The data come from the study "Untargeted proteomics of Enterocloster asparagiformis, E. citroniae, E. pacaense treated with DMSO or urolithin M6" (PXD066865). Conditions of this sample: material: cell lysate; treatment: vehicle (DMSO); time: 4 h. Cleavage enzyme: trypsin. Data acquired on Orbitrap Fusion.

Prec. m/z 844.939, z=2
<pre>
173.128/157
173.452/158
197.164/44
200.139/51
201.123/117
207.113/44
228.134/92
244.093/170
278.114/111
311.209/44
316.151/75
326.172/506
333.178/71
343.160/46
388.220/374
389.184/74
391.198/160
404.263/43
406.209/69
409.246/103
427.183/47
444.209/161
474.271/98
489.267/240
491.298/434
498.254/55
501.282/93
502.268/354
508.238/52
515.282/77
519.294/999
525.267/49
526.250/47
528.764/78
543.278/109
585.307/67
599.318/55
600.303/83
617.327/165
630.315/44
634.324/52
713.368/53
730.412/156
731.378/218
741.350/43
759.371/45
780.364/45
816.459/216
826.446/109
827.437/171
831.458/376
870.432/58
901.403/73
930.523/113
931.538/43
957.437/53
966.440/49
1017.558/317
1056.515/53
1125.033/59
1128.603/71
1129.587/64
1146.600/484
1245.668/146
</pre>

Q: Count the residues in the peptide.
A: The peptide is 16 residues long.

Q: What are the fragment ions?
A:
388.220 y4
489.267 y5
617.327 y6
730.412 y7
831.458 y8
930.523 y9
1017.558 y10
1146.600 y11
1245.668 y12
201.123 b2
316.151 b3
444.209 b4
543.278 b5
599.318 y6-H2O
600.303 y6-NH3
427.183 b4-NH3
525.267 b5-H2O
526.250 b5-NH3
173.128 a2
515.282 a5
343.160 int(DQV)

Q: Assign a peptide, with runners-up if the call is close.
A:
* SLDQVESVTLQTPSGK, probability 99%

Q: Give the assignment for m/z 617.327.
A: m/z 617.327 represents y6, namely the last 6 residues (QTPSGK), charge 1+.

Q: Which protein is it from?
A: Efflux RND transporter permease subunit (WMQ36_04650, A0ABV1D1I4, Enterocloster hominis), residues 757 to 772.